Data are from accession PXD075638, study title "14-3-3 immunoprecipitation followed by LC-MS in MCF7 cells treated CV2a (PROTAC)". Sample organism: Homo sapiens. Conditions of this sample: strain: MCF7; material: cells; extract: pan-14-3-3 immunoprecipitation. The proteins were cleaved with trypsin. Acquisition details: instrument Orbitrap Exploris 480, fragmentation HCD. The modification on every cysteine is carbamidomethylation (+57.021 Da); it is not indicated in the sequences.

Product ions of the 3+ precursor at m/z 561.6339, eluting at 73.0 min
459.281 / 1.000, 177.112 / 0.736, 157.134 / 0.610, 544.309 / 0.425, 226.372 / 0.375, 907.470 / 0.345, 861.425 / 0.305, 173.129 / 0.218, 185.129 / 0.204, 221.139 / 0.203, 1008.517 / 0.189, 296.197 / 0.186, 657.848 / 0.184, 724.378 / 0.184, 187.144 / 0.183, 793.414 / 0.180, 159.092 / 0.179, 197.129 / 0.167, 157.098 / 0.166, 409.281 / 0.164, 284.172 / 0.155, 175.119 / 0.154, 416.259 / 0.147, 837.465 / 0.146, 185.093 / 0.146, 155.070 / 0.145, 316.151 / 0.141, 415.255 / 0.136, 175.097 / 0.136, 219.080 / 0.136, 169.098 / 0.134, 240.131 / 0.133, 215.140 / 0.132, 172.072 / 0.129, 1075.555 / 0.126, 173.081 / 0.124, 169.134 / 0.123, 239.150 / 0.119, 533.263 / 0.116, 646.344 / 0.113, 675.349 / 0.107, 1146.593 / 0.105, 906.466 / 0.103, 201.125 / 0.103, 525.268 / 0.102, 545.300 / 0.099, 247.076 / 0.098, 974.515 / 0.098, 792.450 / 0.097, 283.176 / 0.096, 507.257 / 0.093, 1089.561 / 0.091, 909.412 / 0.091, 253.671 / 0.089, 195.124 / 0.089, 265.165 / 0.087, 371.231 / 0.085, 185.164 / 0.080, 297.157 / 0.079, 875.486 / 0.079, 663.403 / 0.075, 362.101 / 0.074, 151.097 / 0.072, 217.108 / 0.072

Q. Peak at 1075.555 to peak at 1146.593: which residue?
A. Delta = 71.038; match: alanine (A) (residue mass 71.037).

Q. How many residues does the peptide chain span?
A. 15 amino acid residues.

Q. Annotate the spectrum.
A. {"a2": 157.134, "y6": 861.425, "b2": 185.129, "y11++": 657.848, "Imm-W": 159.092, "y2": 284.172, "y8": 1075.555, "y5": 675.349, "y9": 1146.593, "y7": 974.515}

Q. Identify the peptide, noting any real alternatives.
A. ALPSPAATIWDYIHK
Reliability: confident

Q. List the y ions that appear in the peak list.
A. y2, y5, y6, y7, y8, y9 and y11.

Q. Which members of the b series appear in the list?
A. b2.

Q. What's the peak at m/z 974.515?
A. m/z 974.515: y7, the last 7 residues (IWDYIHK), charge 1+.

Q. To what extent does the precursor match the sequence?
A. m/z (calc) = 561.6349; error = -1.7 ppm.